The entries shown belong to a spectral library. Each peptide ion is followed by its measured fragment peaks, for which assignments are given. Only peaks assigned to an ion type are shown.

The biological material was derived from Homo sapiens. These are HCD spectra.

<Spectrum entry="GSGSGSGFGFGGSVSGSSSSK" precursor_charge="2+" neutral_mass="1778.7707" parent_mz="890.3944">
<mz_values>120.081 129.103 130.086 145.061 147.113 184.072 187.108 202.083 234.146 271.104 289.115 321.177 328.125 346.137 408.209 415.158 472.180 495.242 552.265 609.264 619.249 621.283 637.258 639.295 676.268 738.364 809.369 823.341 825.394 881.890 882.415 921.423 939.439 1086.506 1125.518 1143.530 1290.603 1347.623 1434.647 1491.674</mz_values>
<intensity_values>13 17 4 5 5 3 5 5 11 5 4 8 5 3 13 11 13 10 26 3 18 3 4 53 5 18 4 9 17 5 24 5 93 35 4 100 26 34 9 4</intensity_values>
<annotation>"imm. F" "y1-H2O" "y1-NH3" "b2" "y1" "b3-H2O" "int. SV" "b3" "y2" "b4-H2O" "b4" "y3" "b5-H2O" "b5" "y4" "b6-H2O" "b7-H2O" "y5" "y6" "a8" "b8-H2O" "y7-H2O" "b8" "y7" "b9-H2O" "y8" "y19-H2O++" "b10-H2O" "y9" "p-NH3++" "y10" "y11-H2O" "y11" "y12" "y13-H2O" "y13" "y14" "y15" "y16" "y17"</annotation>
</Spectrum>
ID confidence: 0.99

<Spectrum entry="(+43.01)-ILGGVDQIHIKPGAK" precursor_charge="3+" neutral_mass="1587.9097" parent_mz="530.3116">
<mz_values>127.087 129.102 130.086 147.113 155.082 157.097 171.113 200.139 214.119 215.103 218.150 223.155 226.119 228.134 244.093 251.150 257.161 270.180 272.124 275.171 299.208 327.203 329.145 354.214 372.224 375.734 379.245 432.276 487.790 494.236 500.319 544.816 553.820 603.353 613.403 623.349 631.863 651.371 651.861 660.375 716.917 750.462 863.548 974.571 991.603 1106.632</mz_values>
<intensity_values>3 100 6 10 9 39 3 8 4 5 4 9 7 9 5 14 3 8 3 6 7 4 11 5 52 6 7 5 8 5 23 3 17 4 10 3 10 9 3 49 18 32 11 3 4 10</intensity_values>
<annotation>"int. PG-CO" "a1" "y1-NH3" "y1" "int. PG" "b1" "int. LG" "y2-H2O" "int. GGV" "int. VD" "y2" "int. IH-CO" "int. PGA" "int. LGG" "int. DQ" "int. IH" "y3-H2O" "b2" "int. GVD" "y3" "a3" "b3" "int. GGVD" "y4-H2O" "y4" "y7++" "int. HIK" "y8++" "y9-NH3++" "int. DQIH" "y5" "y10-H2O++" "y10++" "y11++" "y6" "y12-NH3++" "y12++" "y13-H2O++" "y13-NH3++" "y13++" "y14++" "y7" "y8" "y9-NH3" "y9" "y10"</annotation>
</Spectrum>
ID confidence: 0.99